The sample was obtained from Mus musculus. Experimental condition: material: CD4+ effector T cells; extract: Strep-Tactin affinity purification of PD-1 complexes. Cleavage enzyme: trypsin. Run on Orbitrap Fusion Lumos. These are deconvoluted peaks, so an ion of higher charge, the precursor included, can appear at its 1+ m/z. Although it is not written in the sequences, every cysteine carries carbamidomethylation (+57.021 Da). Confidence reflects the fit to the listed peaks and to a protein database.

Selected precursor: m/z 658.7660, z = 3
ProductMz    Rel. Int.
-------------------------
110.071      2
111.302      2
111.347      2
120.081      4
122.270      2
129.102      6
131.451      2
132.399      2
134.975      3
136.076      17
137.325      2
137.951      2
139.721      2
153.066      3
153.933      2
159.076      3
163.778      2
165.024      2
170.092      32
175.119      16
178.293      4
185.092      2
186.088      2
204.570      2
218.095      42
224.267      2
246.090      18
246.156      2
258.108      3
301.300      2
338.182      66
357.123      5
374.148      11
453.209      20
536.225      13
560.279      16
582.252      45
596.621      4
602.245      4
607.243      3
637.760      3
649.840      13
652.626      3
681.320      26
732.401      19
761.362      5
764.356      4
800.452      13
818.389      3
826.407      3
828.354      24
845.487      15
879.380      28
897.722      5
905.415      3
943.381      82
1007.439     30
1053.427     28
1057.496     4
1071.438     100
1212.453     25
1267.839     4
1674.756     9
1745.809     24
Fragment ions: none made
Top candidate: no peptide assigned